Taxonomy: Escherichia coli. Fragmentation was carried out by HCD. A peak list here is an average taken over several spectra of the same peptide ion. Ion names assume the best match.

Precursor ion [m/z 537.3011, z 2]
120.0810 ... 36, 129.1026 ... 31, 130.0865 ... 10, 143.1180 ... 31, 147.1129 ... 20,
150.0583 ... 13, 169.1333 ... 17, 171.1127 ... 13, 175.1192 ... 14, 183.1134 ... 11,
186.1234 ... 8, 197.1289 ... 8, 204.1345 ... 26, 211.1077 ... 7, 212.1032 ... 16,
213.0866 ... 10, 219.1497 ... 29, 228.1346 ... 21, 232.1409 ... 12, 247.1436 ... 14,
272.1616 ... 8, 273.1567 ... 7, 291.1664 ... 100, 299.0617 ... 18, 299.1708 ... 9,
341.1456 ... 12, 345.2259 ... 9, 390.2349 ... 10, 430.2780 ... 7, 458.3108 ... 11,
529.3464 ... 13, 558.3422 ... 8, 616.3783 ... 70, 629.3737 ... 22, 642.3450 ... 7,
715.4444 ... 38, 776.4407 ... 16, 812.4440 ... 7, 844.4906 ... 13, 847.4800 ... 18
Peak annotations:
175.1192	y1 +R
232.1409	y2 +G
345.2259	y3 +L
458.3108	y4 +L
529.3464	y5 +A
616.3783	y6 +S
715.4444	y7 +V
844.4906	y8 +E
212.1032	b3-18
341.1456	b4-18
272.1616	SAL internal
Leading candidate: AGTEVSALLGR
Match probability: 99%
Mods: none; Explained intensity: 29%; Bonds covered: 8 of 10; Taxon: Escherichia coli; Order not shown by the fragments: A1-T3